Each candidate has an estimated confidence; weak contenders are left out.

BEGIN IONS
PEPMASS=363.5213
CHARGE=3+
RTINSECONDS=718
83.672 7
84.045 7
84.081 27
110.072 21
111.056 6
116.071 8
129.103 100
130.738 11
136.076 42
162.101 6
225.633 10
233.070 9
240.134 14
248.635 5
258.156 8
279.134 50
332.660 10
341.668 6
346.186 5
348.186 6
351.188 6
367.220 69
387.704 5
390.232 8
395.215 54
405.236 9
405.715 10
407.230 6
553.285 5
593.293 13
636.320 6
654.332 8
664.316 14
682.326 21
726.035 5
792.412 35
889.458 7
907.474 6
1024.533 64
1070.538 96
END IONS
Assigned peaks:
- 279.134: y2 +PY
- 407.230: y3 +K
- 593.293: y5 +GE
- 258.156: b2 +RT
- 395.215: b3 +H
- 248.635: b4²⁺ +T
- 553.285: b5 +G
- 682.326: b6 +E
- 341.668: b6²⁺
- 405.715: b7²⁺ +K
- 907.474: b8 +P
- 664.316: b6-H2O
- 332.660: b6-H2O²⁺
- 792.412: b7-H2O
- 889.458: b8-H2O
- 367.220: a3
- 654.332: a6
- 84.045: E-H2O immonium
- 84.081: K-NH3 immonium
- 110.072: H immonium
- 136.076: Y immonium
ID: RTHTGEKPY (99%)
Mods: none
Molecular formula: C47H73N15O15
Calculated monoisotopic mass: 1087.5411 Da
Error: +0.9 ppm
Explained intensity: 53%
Backbone bonds with an ion: 7 of 8
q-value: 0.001
Neutral mass: 1087.542 Da
Residues whose order the peaks leave open: R1-T2

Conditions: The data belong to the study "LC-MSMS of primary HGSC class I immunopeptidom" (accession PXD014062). Species of origin: Homo sapiens. Recorded for this sample: material: ovarian tumor tissue; clinical group: high-grade serous ovarian carcinoma; extract: MHC class I immunoprecipitated peptides (W6/32). Enzyme field: none; sample not digested. Which instrument? Q Exactive HF.